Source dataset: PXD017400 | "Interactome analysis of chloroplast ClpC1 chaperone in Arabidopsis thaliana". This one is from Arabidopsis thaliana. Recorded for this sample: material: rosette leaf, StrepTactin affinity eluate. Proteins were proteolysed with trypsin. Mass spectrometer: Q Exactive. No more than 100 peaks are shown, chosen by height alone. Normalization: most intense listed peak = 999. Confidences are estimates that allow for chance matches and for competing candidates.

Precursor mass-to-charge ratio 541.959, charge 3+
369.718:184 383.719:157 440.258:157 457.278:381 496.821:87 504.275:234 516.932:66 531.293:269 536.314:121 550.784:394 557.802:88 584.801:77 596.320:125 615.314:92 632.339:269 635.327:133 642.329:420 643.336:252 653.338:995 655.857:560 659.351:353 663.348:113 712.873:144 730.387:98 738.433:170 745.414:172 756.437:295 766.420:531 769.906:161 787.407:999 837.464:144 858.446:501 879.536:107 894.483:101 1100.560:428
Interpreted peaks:
ion	m/z
b7++	383.719
y4+	531.293
b5+	596.320
b6-H2O+	635.327
y5-NH3+	642.329
y5-NH3+ iso1	643.336
b6+	653.338
y5+	659.351
y6+	730.387
a7+	738.433
b7+	766.420
y7+	787.407
b8+	837.464
y8+	858.446
b9+	894.483
Suggested sequence: QRPVDGLAGAQQDLR (confidence 0.99)
Formula: C67H114N24O23 | Monoisotopic mass: 1622.8489 Da | Matched intensity: 56% | Backbone bonds with an ion: 7 of 14 | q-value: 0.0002 | Measured neutral mass: 1622.855 Da | Residues the ladder does not order: Q1-D5, Q12-R15